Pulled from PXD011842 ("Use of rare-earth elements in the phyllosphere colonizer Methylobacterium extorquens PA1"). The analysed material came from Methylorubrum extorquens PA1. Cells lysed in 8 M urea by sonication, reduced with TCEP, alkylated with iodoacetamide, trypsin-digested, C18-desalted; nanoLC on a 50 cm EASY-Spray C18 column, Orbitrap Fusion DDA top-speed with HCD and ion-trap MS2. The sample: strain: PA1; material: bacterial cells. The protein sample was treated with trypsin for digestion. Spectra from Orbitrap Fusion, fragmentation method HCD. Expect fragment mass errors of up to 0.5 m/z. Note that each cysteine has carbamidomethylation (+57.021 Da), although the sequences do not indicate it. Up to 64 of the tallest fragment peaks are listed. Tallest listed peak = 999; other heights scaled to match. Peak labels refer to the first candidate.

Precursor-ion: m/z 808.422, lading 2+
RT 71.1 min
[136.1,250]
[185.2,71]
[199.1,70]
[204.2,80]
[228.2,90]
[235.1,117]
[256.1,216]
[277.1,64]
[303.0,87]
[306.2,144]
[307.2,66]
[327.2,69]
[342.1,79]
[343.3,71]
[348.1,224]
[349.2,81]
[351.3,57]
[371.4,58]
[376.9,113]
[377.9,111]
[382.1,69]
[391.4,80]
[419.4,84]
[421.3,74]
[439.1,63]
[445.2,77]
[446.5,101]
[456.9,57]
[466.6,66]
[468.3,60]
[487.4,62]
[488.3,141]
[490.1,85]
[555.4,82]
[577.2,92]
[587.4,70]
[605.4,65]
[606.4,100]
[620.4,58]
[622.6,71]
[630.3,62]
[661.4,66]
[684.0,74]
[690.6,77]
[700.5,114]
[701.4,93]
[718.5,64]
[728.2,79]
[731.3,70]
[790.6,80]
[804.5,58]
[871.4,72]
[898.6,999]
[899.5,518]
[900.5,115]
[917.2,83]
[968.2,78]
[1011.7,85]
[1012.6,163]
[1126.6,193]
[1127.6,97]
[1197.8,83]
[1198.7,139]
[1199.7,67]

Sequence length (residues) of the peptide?
Residue count: 15.

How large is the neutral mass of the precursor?
With 1.00728 as the proton mass, (m/z − 1.00728) × 2 = 1614.829 Da.

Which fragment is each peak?
y4 = 488.3; y6 = 700.5; y8 = 898.6; y9 = 1011.7; y10 = 1126.6; y11 = 1197.8; b2 = 185.2; b3 = 348.1; b4 = 419.4; b5 = 490.1; b6 = 605.4; b7 = 718.5; b6-H2O = 587.4; a4 = 391.4; a6 = 577.2; a7 = 690.6; immonium Y = 136.1; y8 13C = 899.5; y10 13C = 1127.6

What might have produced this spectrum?
- LAYAADLPTPDEALR, probability 99%

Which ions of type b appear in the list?
b2, b3, b4, b5, b6 and b7.

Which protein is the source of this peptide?
DNA polymerase III subunit gamma/tau (dnaX, A0AAX3WK65), residues 390 to 404.